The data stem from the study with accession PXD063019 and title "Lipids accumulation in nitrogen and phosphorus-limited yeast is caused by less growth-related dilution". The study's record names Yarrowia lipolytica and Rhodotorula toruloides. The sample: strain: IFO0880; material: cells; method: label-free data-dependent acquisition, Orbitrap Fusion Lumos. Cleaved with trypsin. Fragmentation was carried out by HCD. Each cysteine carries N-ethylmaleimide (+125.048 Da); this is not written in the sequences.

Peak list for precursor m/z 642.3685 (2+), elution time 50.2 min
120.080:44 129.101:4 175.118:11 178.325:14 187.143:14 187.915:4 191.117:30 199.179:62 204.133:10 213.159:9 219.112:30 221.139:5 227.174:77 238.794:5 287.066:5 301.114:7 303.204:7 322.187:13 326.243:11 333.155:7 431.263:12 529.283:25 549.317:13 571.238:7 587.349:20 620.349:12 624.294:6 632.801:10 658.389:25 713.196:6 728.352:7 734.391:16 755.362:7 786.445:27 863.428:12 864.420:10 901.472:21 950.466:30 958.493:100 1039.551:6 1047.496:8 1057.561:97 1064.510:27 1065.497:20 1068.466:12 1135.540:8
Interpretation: ILVGDGAAGVQVGK
Probability correct: 99%
PTMs: none | Elemental formula: C56H98N16O18 | Monoisotopic mass: 1282.7245 Da | Mass error: -1.6 ppm | Bond coverage: 9 of 13 | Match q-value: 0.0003 | Observed mass: 1282.722 Da
Fragment matches: 204.133 -> y2, 303.204 -> y3, 431.263 -> y4, 587.349 -> y6, 658.389 -> y7, 786.445 -> y9, 901.472 -> y10, 958.493 -> y11, 1057.561 -> y12, 529.283 -> y12²⁺, 227.174 -> b2, 326.243 -> b3, 129.101 -> y1-H2O, 1039.551 -> y12-H2O, 199.179 -> a2, 213.159 -> internal LV, 301.114 -> internal GDGA